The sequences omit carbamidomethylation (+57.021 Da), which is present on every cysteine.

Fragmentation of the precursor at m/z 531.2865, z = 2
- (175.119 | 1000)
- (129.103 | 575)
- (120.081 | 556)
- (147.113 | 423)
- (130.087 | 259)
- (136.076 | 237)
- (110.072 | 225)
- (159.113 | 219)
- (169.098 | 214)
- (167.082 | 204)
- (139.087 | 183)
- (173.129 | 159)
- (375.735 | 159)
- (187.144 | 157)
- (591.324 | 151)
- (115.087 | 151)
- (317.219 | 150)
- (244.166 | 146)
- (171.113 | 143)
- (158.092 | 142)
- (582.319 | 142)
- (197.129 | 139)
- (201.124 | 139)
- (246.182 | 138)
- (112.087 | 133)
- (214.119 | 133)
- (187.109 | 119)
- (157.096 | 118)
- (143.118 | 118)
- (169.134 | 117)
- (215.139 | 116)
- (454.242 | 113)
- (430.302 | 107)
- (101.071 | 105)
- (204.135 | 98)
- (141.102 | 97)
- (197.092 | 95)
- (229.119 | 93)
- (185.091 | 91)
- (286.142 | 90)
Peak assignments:
* 147.113 = y1
* 246.182 = y2
* 317.219 = y3
* 430.302 = y4
* 214.119 = b2
* 129.103 = y1-18
* 130.087 = y1-17
* 197.092 = b2-17
Candidate sequences:
1) VNGM[+15.9949]DVLAVK	very strong
Theoretical neutral mass: 1060.5587 Da; Error: -0.2 ppm; Intensity explained: 24%; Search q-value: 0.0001; Protein's organism: Neurospora crassa; Measured neutral mass: 1060.558 Da

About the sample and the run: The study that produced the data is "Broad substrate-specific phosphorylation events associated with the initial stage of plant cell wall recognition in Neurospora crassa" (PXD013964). Taxonomy: Neurospora crassa. The digestion used trypsin. MS instrument: Q Exactive.